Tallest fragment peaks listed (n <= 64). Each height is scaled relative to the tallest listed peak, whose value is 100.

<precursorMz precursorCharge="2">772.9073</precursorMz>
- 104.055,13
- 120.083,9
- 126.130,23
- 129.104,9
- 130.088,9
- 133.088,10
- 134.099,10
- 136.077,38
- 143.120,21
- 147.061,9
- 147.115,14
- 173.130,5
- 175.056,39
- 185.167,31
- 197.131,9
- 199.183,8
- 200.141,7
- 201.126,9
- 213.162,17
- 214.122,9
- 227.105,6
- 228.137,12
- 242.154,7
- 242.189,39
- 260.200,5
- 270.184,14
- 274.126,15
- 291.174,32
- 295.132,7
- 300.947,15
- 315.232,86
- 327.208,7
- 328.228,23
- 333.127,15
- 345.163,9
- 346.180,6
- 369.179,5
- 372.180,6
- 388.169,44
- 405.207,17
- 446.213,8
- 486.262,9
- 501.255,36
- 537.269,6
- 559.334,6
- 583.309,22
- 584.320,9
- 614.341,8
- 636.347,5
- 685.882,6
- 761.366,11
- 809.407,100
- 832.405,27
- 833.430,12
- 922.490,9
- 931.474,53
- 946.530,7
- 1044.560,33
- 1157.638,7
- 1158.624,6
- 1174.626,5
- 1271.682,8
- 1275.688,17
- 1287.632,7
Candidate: (carb)-MVNLIVASHGDFAK (90%)
Mods: carbamylation on the N-terminus
Chemical formula: C68H109N19O20S
Calculated monoisotopic mass: 1543.7817 Da
Intensity explained: 36%
Bonds covered: 9 of 13
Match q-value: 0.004
Residues the ladder does not order: S8-H9, G10-A13
Explained peaks: imm. M (104.055), imm. F (120.083), y1-18 (129.104), y1-17 (130.088), a1 (147.061), y1 (147.115), b1 (175.056), y2-18 (200.141), y2-17 (201.126), b2 (274.126), internal-VNL (327.208), y7-18^2 (372.180), b3 (388.169), b4 (501.255), y5 (537.269), b5 (614.341), y12^2 (636.347), y13^2 (685.882), y7 (761.366), y8 (832.405), y9 (931.474), y10 (1044.560), y11 (1157.638), y12 (1271.682)

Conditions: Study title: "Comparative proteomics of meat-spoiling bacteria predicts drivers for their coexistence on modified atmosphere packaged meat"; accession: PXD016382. Sample details: material: bacterial cells; medium: meat simulation medium; time: exponential growth phase. Enzyme used for proteolysis: trypsin. Spectra were acquired by HCD fragmentation; the instrument was Q Exactive HF-X.